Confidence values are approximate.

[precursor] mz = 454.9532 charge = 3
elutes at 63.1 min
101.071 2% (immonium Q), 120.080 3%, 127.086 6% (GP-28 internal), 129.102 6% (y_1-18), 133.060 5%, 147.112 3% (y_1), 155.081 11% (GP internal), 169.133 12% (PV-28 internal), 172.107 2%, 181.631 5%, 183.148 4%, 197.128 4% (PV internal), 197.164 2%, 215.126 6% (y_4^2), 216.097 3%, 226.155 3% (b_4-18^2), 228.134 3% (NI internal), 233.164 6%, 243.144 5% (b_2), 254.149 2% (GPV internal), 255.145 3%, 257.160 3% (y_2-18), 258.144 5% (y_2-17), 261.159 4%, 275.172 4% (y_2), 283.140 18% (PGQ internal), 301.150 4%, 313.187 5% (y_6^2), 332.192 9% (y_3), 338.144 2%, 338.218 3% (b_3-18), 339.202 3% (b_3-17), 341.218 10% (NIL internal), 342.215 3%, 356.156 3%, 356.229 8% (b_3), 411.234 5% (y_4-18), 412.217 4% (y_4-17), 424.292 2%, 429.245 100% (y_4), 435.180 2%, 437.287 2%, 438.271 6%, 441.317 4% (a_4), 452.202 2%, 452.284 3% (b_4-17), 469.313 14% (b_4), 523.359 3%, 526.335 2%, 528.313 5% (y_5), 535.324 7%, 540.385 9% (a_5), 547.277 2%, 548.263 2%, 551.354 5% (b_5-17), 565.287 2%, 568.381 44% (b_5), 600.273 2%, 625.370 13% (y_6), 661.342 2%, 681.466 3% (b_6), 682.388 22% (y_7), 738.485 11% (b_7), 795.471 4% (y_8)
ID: KNILVIGPVPGQK
Confidence in the match: 0.99
Mass error: -1.2 ppm
Share of listed intensity explained: 81%
Bonds covered: 11 of 12
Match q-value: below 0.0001
Measured neutral mass: 1361.838 Da
Order taken from the database: K1-N2

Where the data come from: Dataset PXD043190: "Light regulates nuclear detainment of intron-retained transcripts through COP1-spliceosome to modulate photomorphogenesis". Source organism: Arabidopsis thaliana. Sample details: genotype: DCS1 overexpression (YFP tag); treatment: immunoprecipitation bait DCS1 (YFP tag). Digest: trypsin. Tandem mass spectra were obtained on Orbitrap Fusion by means of HCD fragmentation.